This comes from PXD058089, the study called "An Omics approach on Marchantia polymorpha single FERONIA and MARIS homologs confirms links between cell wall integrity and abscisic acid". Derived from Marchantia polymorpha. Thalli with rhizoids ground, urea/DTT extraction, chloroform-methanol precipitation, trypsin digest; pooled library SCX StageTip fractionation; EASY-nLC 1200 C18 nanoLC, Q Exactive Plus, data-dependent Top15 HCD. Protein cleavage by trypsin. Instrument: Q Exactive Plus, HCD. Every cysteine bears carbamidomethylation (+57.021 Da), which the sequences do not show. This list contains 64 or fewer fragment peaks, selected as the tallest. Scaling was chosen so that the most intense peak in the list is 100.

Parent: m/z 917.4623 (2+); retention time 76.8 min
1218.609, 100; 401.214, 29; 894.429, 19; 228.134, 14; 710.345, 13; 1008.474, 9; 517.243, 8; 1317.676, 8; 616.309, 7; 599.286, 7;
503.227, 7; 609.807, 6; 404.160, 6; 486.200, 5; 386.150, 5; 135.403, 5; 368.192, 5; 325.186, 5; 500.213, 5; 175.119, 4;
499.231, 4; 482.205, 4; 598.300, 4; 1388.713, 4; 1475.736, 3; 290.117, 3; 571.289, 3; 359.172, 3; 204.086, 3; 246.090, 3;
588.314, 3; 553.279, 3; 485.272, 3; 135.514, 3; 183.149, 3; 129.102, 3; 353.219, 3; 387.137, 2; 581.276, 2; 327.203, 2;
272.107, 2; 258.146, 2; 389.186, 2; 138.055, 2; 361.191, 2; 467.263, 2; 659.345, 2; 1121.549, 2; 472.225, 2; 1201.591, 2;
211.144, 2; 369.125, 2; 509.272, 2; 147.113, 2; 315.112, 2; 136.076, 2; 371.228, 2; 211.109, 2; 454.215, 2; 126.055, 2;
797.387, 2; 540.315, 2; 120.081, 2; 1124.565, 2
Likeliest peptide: LNMSAVPINPSPPDPER [99%]
Modified residues: none; Calculated mass: 1832.9091 Da; Precursor error: +0.5 ppm; Share of listed intensity explained: 77%; Bond coverage: 11 of 16; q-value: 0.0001; Order not fixed by the main ion series: L1-N2, P10-S11, P12-D14, P15-E16
Assigned peaks: 175.119 y(1), 183.149 PI-28 internal, 211.109 b(2)-17, 211.144 PI internal, 228.134 b(2), 246.090 NM internal, 258.146 SAV internal, 272.107 MSA-18 internal, 290.117 MSA internal, 325.186 PIN internal, 359.172 b(3), 389.186 MSAV internal, 401.214 y(3), 404.160 NMSA internal, 499.231 b(5)-18, 500.213 b(5)-17, 509.272 PINPS internal, 517.243 b(5), 588.314 a(6), 598.300 b(6)-18, 599.286 b(6)-17, 609.807 y(11)^2, 616.309 b(6), 659.345 y(12)^2, 710.345 y(6), 894.429 y(8), 1008.474 y(9), 1121.549 y(10), 1124.565 b(11), 1201.591 y(11)-17, 1218.609 y(11), 1317.676 y(12), 1388.713 y(13), 1475.736 y(14)